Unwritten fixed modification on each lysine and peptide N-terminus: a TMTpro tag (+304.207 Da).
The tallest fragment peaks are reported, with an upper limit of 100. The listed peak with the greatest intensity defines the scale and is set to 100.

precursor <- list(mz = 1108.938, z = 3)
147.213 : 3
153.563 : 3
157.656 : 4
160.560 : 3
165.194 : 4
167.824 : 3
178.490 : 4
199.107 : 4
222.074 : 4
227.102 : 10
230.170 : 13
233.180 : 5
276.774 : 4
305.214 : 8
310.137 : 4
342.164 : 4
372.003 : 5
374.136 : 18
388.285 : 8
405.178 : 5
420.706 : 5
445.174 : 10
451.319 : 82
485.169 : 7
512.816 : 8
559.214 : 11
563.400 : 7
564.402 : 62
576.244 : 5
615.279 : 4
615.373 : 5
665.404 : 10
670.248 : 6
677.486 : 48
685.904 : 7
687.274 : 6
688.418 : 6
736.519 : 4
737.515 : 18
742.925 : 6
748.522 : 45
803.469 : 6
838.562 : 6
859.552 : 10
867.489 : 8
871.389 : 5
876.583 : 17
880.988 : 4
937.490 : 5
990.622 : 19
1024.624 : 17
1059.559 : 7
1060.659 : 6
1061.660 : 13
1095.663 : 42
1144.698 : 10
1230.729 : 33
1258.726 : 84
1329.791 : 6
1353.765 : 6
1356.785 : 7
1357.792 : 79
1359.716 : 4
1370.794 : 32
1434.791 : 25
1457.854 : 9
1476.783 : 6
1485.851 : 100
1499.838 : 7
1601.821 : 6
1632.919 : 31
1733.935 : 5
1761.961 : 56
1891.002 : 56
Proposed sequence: KTGEAYVQFEEPEM[Oxidation]ANQALLK [99%]
PTMs: oxidation on M14 | Chemical formula: C130[13C]21H241N29[15N]6O45S | Matched intensity: 82% | Backbone bonds with an ion: 17 of 20 | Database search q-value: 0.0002 | Taxon: Mus musculus | Observed mass: 3323.792 Da
What each peak is: 199.11 internal-EP-CO | 227.10 internal-EP | 305.21 tag ion | 374.14 internal-PEM[Oxidation] | 405.18 internal-QFE | 445.17 internal-PEM[Oxidation]A | 451.32 y1 | 512.82 b4++ | 559.21 internal-PEM[Oxidation]AN | 564.40 y2 | 677.49 y3 | 687.27 internal-PEM[Oxidation]ANQ | 737.52 b1 | 748.52 y4 | 838.56 b2 | 859.55 y5-NH3 | 876.58 y5 | 937.49 b11-NH3++ | 990.62 y6 | 1024.62 b4 | 1061.66 y7 | 1095.66 b5 | 1144.70 y8-CH4SO | 1230.73 a6 | 1258.73 b6 | 1329.79 a7 | 1357.79 b7 | 1370.79 y10-CH4SO | 1434.79 y10 | 1457.85 a8 | 1485.85 b8 | 1499.84 y11-CH4SO | 1632.92 b9 | 1761.96 b10 | 1891.00 b11

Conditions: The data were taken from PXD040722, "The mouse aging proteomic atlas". Organism: Mus musculus. Sample details: strain: C57BL/6J; genotype: wild type; mixed in run: ages 6, 15, 24 and 30 months. The digestion used trypsin. Data were collected on Orbitrap Fusion Lumos.